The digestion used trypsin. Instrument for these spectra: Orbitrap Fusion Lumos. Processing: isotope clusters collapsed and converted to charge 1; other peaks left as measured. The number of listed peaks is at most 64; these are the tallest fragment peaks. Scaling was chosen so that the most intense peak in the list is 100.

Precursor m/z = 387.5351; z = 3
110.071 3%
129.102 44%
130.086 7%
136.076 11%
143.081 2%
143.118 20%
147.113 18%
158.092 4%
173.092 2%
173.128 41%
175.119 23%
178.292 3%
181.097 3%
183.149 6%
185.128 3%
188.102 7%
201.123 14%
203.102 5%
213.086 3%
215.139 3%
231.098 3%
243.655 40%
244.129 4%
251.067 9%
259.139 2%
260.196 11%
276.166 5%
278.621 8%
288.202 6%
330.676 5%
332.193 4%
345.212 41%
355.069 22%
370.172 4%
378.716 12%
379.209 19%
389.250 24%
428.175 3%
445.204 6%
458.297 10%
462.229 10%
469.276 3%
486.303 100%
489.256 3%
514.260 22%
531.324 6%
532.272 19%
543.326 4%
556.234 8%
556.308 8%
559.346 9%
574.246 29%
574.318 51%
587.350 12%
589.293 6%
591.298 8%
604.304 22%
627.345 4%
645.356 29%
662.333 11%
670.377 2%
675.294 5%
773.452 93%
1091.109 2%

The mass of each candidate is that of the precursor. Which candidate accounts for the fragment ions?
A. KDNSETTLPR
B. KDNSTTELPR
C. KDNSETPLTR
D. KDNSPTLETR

Option C.

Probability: 0.99
Assignments: 158.092 [y1-NH3], 175.119 [y1], 243.655 [y4++], 244.129 [b2], 259.139 [y2-NH3], 276.166 [y2], 278.621 [b5-H2O++], 389.250 [y3], 428.175 [b4-NH3], 445.204 [b4], 469.276 [y4-NH3], 486.303 [y4], 556.234 [b5-H2O], 574.246 [b5], 587.350 [y5], 675.294 [b6]